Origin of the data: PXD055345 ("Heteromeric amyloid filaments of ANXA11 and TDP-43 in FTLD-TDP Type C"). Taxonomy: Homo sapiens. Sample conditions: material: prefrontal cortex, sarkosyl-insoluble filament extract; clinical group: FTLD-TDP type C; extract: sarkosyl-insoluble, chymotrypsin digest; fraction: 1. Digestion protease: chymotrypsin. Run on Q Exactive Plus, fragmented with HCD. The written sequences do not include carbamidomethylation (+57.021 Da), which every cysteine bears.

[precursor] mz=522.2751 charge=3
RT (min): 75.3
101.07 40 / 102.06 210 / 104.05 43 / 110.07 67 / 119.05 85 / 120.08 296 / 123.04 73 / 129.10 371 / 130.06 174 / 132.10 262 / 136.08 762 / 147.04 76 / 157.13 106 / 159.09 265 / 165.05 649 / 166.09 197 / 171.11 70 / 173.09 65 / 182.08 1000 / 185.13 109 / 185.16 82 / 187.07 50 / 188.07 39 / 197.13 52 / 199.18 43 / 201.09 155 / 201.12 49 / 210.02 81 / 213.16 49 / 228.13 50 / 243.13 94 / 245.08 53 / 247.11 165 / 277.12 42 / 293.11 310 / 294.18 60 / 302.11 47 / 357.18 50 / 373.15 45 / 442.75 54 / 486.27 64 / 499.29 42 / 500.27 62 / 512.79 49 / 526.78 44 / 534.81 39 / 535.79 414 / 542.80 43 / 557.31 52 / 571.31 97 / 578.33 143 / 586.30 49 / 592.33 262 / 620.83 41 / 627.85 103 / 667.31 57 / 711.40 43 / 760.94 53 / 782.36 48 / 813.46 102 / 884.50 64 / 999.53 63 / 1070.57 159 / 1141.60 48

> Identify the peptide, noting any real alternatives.
VKNRTVDWALAEY
Chance of being right: 0.98

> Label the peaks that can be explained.
E immonium: 102.06
Y immonium: 136.08
internal-AL-CO: 157.13
W immonium: 159.09
internal-AE-CO: 173.09
y1: 182.08
internal-AL: 185.13
internal-AE: 201.09
internal-TV: 201.12
y2-H2O: 293.11
internal-DW: 302.11
internal-DWA: 373.15
b8 2+: 500.27
b9-H2O 2+: 526.78
b9 2+: 535.79
b10 2+: 592.33
b11 2+: 627.85
b7: 813.46
b8: 999.53
b9: 1070.57

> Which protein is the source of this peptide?
2-oxoglutarate dehydrogenase complex component E1 (OGDH, Q02218), residues 646 to 658.

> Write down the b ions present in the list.
b7, b8, b9, b10 and b11.

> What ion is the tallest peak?
m/z 182.08 corresponds to y1, i.e. the last residue (Y), charge 1+.